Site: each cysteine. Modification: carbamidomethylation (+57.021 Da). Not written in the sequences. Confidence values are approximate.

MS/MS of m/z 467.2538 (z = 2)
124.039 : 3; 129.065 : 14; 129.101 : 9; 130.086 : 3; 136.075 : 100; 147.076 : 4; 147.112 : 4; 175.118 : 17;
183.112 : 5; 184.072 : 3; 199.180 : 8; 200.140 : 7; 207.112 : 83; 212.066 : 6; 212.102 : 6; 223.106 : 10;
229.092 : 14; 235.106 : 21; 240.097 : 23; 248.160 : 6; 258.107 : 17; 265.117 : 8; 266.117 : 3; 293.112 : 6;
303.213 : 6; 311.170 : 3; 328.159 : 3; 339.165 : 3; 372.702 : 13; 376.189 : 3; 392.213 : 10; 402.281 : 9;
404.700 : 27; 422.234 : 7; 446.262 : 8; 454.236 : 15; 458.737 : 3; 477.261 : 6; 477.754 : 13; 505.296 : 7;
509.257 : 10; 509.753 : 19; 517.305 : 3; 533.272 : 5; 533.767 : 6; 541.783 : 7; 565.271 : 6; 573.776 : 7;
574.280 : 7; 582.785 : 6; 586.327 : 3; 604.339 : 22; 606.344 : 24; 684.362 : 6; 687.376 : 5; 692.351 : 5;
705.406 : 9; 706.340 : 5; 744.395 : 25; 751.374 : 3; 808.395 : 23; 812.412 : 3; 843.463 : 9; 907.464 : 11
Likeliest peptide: NNVTIGSTK
Match confidence: highly likely
Mods: none; Calculated mass: 932.4927 Da; Explained intensity: 13%; Bond coverage: 6 of 8; Protein match: protein-histidine N-methyltransferase (set-27, Q9BL48); Taxon: Caenorhabditis elegans; Precursor neutral mass: 932.493 Da; Order taken from the database: G6-S7
Peak identities:
124.039 : 3 [n/a]; 129.065 : 14 [n/a]; 129.101 : 9 [y1-H2O]; 130.086 : 3 [y1-NH3]; 136.075 : 100 [n/a]; 147.076 : 4 [n/a]; 147.112 : 4 [y1]; 175.118 : 17 [n/a];
183.112 : 5 [n/a]; 184.072 : 3 [n/a]; 199.180 : 8 [n/a]; 200.140 : 7 [n/a]; 207.112 : 83 [n/a]; 212.066 : 6 [b2-NH3]; 212.102 : 6 [n/a]; 223.106 : 10 [n/a];
229.092 : 14 [b2]; 235.106 : 21 [n/a]; 240.097 : 23 [n/a]; 248.160 : 6 [y2]; 258.107 : 17 [n/a]; 265.117 : 8 [n/a]; 266.117 : 3 [n/a]; 293.112 : 6 [n/a];
303.213 : 6 [n/a]; 311.170 : 3 [n/a]; 328.159 : 3 [b3]; 339.165 : 3 [n/a]; 372.702 : 13 [n/a]; 376.189 : 3 [n/a]; 392.213 : 10 [y4]; 402.281 : 9 [n/a];
404.700 : 27 [n/a]; 422.234 : 7 [n/a]; 446.262 : 8 [n/a]; 454.236 : 15 [n/a]; 458.737 : 3 [prec-NH3 2+]; 477.261 : 6 [n/a]; 477.754 : 13 [n/a]; 505.296 : 7 [y5];
509.257 : 10 [n/a]; 509.753 : 19 [n/a]; 517.305 : 3 [n/a]; 533.272 : 5 [n/a]; 533.767 : 6 [n/a]; 541.783 : 7 [n/a]; 565.271 : 6 [n/a]; 573.776 : 7 [n/a];
574.280 : 7 [n/a]; 582.785 : 6 [n/a]; 586.327 : 3 [n/a]; 604.339 : 22 [n/a]; 606.344 : 24 [y6]; 684.362 : 6 [n/a]; 687.376 : 5 [n/a]; 692.351 : 5 [n/a];
705.406 : 9 [y7]; 706.340 : 5 [n/a]; 744.395 : 25 [n/a]; 751.374 : 3 [n/a]; 808.395 : 23 [n/a]; 812.412 : 3 [n/a]; 843.463 : 9 [n/a]; 907.464 : 11 [n/a]

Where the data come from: Sampled organism(s): Caenorhabditis elegans. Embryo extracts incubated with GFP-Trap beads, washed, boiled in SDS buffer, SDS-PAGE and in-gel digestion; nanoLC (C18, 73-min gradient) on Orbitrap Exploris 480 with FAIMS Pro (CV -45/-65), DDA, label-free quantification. Sample conditions: material: embryos; treatment: heat stress (26 °C); extract: GFP-Trap immunoprecipitation. Protease: trypsin. Instrument = Orbitrap Exploris 480; fragmentation = HCD.